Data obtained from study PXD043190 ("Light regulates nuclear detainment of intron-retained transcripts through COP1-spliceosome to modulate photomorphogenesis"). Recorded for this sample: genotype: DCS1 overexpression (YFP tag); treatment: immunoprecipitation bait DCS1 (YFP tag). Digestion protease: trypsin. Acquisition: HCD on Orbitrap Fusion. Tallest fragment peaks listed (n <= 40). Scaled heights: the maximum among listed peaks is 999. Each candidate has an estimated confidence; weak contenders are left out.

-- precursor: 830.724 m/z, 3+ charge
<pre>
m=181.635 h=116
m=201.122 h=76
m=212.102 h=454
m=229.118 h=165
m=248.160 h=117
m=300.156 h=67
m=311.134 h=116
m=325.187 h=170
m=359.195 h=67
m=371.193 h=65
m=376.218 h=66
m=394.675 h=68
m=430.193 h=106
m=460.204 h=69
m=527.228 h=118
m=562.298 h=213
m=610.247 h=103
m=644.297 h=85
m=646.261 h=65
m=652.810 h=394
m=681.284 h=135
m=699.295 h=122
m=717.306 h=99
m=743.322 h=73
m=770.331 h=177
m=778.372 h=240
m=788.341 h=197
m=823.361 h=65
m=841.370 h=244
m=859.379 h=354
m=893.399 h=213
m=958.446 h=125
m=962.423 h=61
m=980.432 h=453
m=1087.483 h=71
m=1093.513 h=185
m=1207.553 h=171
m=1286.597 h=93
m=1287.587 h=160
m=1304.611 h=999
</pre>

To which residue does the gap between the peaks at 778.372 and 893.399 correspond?
The step is 115.027; aspartate (D) has residue mass 115.027 and matches it.

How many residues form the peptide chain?
Its length is 23 residues.

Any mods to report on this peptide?
Negative.

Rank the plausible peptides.
EAQDTTAAAVEVPNLSDSEWQTK (near certain)

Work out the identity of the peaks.
248.16 [y2], 376.22 [y3], 562.30 [y4], 778.37 [y6], 893.40 [y7], 980.43 [y8], 1093.51 [y9], 1207.55 [y10], 1304.61 [y11], 652.81 [y11++], 646.26 [b6], 717.31 [b7], 788.34 [b8], 859.38 [b9], 958.45 [b10], 1087.48 [b11], 359.20 [y3-NH3], 962.42 [y8-H2O], 1286.60 [y11-H2O], 1287.59 [y11-NH3], 644.30 [y11-NH3++], 311.13 [b3-H2O], 699.30 [b7-H2O], 770.33 [b8-H2O], 841.37 [b9-H2O], 201.12 [internal LS], 212.10 [internal PN], 229.12 [internal VE], 300.16 [internal AVE], 325.19 [internal PNL], 371.19 [internal AAVE], 430.19 [internal NLSD]

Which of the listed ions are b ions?
b6, b7, b8, b9, b10 and b11.

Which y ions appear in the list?
y2, y3, y4, y6, y7, y8, y9, y10 and y11.

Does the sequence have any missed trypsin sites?
None present.